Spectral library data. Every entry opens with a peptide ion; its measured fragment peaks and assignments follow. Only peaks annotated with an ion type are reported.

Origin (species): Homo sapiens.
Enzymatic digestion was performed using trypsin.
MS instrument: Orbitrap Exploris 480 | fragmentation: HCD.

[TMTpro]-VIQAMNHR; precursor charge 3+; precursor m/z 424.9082
961.554 8 <b6>;
756.356 7 <y6>;
739.329 12 <y6-NH3>;
645.423 7 <b3>;
628.297 26 <y5>;
611.273 4 <y5-NH3>;
557.260 14 <y4>;
540.235 4 <y4-NH3>;
517.366 30 <b2>;
489.372 4 <a2>;
409.194 8 <y3-NH3>;
404.283 100 <b1>;
376.288 35 <a1>;
312.178 10 <y2>;
305.214 41 <whole tag>;
295.151 8 <y2-NH3>;
279.134 2 <y4(2+)>;
252.109 6 <internal-NH>;
175.119 72 <y1>;
158.093 14 <y1-NH3>;
112.087 11 <immonium R-NH3>;
110.071 66 <immonium H>
Match confidence: 99%

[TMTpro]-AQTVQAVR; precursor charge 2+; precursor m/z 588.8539
832.492 8 <b5>;
704.426 14 <b4>;
673.402 5 <y6>;
605.356 18 <b3>;
504.313 9 <b2>;
473.285 6 <y4>;
376.252 14 <b1>;
345.226 7 <y3>;
328.199 7 <y3-NH3>;
305.215 43 <whole tag>;
299.172 6 <internal-VQA>;
274.188 7 <y2>;
257.161 6 <y2-NH3>;
175.119 100 <y1>;
158.093 30 <y1-NH3>;
157.109 6 <y1-H2O>;
112.087 16 <immonium R-NH3>
Match confidence: 99%

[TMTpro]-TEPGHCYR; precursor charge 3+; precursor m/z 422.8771
732.328 7 <y6>;
635.271 9 <y5>;
535.305 10 <b2>;
441.190 8 <y3>;
406.262 9 <b1>;
305.215 20 <whole tag>;
289.629 5 <y4(2+)>;
175.119 41 <y1>;
158.093 11 <y1-NH3>;
136.076 6 <immonium Y>;
112.087 14 <immonium R-NH3>;
110.071 100 <immonium H>
Match confidence: 99%

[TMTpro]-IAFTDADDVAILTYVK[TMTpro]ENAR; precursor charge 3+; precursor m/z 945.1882
1581.932 11 <y11>;
1397.810 25 <y9>;
1284.726 22 <y8>;
1183.672 10 <y7>;
1153.574 26 <b8>;
1020.614 11 <y6>;
921.542 11 <y5>;
852.479 22 <b5>;
737.453 12 <b4>;
636.404 28 <b3>;
489.335 27 <b2>;
418.299 56 <b1>;
390.304 18 <a1>;
360.199 15 <y3>;
305.215 53 <whole tag>;
175.119 43 <y1>;
136.076 18 <immonium Y>;
120.081 100 <immonium F>
Match confidence: 99%

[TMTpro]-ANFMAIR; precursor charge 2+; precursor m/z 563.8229
839.440 13 <b5>;
768.403 19 <b4>;
751.391 7 <y6>;
740.409 4 <a4>;
734.365 8 <y6-NH3>;
637.362 35 <b3>;
609.368 9 <a3>;
490.296 23 <b2>;
464.194 6 <internal-NFMA>;
393.159 10 <internal-NFM>;
376.251 8 <b1>;
359.240 6 <y3>;
350.153 5 <internal-FMA>;
348.257 3 <a1>;
342.214 5 <y3-NH3>;
305.215 20 <whole tag>;
288.203 6 <y2>;
271.176 11 <y2-NH3>;
175.119 100 <y1>;
158.092 16 <y1-NH3>;
157.109 4 <y1-H2O>;
120.081 50 <immonium F>;
112.087 10 <immonium R-NH3>
Match confidence: 99%